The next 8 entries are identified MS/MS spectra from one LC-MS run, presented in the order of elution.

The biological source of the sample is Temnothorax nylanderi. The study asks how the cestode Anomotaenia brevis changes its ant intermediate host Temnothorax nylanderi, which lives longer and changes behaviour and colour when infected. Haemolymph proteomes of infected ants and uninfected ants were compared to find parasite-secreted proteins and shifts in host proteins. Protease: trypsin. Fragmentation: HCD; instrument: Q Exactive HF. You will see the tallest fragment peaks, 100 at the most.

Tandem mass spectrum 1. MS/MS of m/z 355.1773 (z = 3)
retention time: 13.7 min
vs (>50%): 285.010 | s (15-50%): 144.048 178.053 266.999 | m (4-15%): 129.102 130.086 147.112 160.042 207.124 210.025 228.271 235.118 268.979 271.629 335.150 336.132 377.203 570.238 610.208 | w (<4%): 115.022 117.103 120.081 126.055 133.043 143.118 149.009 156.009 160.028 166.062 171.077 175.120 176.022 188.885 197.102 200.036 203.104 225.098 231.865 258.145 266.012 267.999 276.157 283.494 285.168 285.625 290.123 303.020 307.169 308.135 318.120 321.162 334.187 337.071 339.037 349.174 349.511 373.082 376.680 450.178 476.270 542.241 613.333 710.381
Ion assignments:
147.112 → y1 +K
276.157 → y2 +E
377.203 → y3 +T
476.270 → y4 +V
613.333 → y5 +H
307.169 → y5++
710.381 → y6 +P
129.102 → y1-H2O
130.086 → y1-NH3
258.145 → y2-H2O
336.132 → b3-H2O
570.238 → b5-H2O
285.625 → b5-H2O++
349.174 → prec-H2O+++
349.511 → prec-H2O+++ iso1
Best hit: ESHPHVTEK (90%)
PTMs: none; Backbone bonds with an ion: 6 of 8

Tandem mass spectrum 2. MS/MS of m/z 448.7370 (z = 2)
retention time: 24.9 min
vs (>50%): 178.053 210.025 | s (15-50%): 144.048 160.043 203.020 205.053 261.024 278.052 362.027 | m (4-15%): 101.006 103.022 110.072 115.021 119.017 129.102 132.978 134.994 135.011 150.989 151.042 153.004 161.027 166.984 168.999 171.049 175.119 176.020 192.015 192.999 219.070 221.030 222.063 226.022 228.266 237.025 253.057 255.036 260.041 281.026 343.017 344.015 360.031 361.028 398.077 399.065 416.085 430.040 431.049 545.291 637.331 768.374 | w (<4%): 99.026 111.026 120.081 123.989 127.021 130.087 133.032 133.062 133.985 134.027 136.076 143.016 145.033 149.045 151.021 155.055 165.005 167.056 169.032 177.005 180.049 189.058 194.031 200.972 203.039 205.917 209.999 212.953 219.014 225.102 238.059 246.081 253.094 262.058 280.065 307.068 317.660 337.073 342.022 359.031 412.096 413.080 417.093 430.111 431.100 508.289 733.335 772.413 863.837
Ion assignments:
175.119 → y1 +R
508.289 → y4 +YAV
637.331 → y5 +E
768.374 → y6 +M
136.076 → imm(Y)
Best hit: KMEYAVR (90%)
PTMs: none; Backbone bonds with an ion: 4 of 6; Protein: alanine transaminase (LOC112461946, A0A6J1QML9)

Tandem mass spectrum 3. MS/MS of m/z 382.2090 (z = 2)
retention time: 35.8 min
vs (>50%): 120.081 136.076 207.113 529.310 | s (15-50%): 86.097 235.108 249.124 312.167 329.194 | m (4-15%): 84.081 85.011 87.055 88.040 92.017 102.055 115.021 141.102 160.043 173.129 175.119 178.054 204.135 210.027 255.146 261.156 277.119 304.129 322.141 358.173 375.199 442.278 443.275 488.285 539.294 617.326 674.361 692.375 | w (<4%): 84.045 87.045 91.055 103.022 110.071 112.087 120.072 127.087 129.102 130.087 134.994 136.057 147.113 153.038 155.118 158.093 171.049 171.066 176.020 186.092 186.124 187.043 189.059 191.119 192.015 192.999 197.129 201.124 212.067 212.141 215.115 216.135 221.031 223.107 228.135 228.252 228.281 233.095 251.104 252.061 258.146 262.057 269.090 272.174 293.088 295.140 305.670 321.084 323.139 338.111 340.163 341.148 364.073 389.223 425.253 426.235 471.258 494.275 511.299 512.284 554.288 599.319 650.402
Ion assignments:
175.119 → y1 +R
272.174 → y2 +P
329.194 → y3 +G
442.278 → y4 +I
529.310 → y5 +S
692.375 → y6 +Y
235.108 → b2 +AY
322.141 → b3 +S
158.093 → y1-NH3
255.146 → y2-NH3
312.167 → y3-NH3
425.253 → y4-NH3
511.299 → y5-H2O
512.284 → y5-NH3
674.361 → y6-H2O
304.129 → b3-H2O
207.113 → a2
173.129 → int. SI-CO
201.124 → int. SI
223.107 → int. YS-CO
233.095 → int. YS-H2O
251.104 → int. YS
258.146 → int. SIG
86.097 → imm(L/I)
112.087 → imm(R-NH3)
136.076 → imm(Y)
Best hit: AYSIGPR (99%)
PTMs: none; Backbone bonds with an ion: 6 of 6

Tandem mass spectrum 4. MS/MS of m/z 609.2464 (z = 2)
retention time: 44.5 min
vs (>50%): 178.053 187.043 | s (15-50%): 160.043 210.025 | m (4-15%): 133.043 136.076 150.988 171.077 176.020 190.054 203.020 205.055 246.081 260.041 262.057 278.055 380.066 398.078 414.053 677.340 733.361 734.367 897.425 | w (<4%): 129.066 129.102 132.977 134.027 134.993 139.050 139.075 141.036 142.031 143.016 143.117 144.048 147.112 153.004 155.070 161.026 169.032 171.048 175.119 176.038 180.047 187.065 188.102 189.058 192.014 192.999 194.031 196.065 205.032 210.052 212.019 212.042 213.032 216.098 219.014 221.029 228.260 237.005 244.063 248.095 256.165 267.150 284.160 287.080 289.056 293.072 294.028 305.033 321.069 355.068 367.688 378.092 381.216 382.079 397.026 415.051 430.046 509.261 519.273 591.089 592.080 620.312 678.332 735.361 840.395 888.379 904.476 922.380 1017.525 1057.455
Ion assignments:
175.119 → y1 +R
519.273 → y4 +SWA
620.312 → y5 +T
677.340 → y6 +G
840.395 → y7 +Y
897.425 → y8 +G
1057.455 → y9 +C(+57.02)
321.069 → b2 +C(+57.02)C(+57.02)
378.092 → b3 +G
133.043 → a1
293.072 → a2
136.076 → imm(Y)
Best hit: C(+57.02)C(+57.02)GYGTSWAR (90%)
PTMs: carbamidomethylation on C1 and carbamidomethylation on C2; Backbone bonds with an ion: 7 of 9

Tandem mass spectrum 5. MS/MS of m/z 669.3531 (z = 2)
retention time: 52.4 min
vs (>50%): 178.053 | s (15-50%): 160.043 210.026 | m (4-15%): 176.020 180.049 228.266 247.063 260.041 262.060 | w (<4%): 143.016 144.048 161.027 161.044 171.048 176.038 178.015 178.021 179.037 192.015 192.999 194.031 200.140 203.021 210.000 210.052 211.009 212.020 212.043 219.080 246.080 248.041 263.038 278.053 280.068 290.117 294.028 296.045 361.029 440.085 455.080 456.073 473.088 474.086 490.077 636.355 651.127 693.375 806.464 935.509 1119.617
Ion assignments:
636.355 → y5
693.375 → y6 +G
806.464 → y7 +L
935.509 → y8 +E
1119.617 → y10 +AL
219.080 → b2 +AM(+15.99)
290.117 → b3 +A
Best hit: AM(+15.99)ALELGPHNIR (90%)
PTMs: oxidation on M2; Backbone bonds with an ion: 6 of 11

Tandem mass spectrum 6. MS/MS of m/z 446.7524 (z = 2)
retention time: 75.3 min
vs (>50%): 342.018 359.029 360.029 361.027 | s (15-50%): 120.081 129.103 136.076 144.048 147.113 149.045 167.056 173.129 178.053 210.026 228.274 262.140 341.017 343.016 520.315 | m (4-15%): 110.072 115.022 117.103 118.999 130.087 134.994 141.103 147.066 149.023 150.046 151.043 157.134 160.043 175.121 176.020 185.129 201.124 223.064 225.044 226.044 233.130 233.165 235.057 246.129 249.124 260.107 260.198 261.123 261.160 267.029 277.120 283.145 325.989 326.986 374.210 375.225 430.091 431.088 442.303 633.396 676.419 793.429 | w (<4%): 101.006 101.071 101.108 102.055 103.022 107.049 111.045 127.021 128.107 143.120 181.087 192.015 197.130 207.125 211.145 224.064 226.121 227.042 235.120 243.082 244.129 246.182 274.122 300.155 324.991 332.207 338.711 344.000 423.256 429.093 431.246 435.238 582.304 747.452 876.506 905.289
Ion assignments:
147.113 → y1 +K
260.198 → y2 +L
423.256 → y3 +Y
520.315 → y4 +P
633.396 → y5 +I
793.429 → y6 +C(+57.02)
260.107 → b2 +VC(+57.02)
129.103 → y1-H2O
130.087 → y1-NH3
101.108 → imm(K)
136.076 → imm(Y)
Best hit: VC(+57.02)IPYLK (90%)
PTMs: carbamidomethylation on C2; Backbone bonds with an ion: 6 of 6

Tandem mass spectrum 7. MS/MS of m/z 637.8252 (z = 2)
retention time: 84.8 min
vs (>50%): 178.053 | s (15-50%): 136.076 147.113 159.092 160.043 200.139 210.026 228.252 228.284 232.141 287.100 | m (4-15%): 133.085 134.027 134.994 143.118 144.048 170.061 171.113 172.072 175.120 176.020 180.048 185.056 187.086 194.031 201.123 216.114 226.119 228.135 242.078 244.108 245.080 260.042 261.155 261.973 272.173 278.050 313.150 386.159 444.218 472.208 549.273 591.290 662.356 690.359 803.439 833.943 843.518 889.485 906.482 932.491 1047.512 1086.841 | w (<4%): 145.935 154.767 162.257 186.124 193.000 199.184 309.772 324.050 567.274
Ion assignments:
175.120 → y1 +R
232.141 → y2 +G
444.218 → y4 +PD
591.290 → y5 +F
690.359 → y6 +V
803.439 → y7 +I
932.491 → y8 +E
1047.512 → y9 +D
228.135 → b2 +NL
472.208 → b4 +DE
567.274 → b5-H2O
200.139 → a2
Best hit: NLDEIVFPDGR (99%)
PTMs: none; Backbone bonds with an ion: 8 of 10; Protein: Protein spaetzle (DBV15_03948, A0A4S2JAS5)

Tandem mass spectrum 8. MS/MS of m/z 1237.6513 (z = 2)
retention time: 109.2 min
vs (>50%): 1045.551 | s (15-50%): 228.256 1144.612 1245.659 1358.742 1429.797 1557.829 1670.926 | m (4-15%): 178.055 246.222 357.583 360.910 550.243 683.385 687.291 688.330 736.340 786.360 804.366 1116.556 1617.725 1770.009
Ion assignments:
550.243 → y4
736.340 → y6 +SV
1045.551 → y9 +PVI
1144.612 → y10 +V
1245.659 → y11 +T
1358.742 → y12 +L
1429.797 → y13 +A
1557.829 → y14 +Q
1670.926 → y15 +L
1770.009 → y16 +V
804.366 → b9
1116.556 → b12 +LQA
687.291 → b8-H2O
786.360 → b9-H2O
Best hit: TATGESSAVLQALTVPVISVSQC(+57.02)R (90%)
PTMs: carbamidomethylation on C23; Backbone bonds with an ion: 10 of 23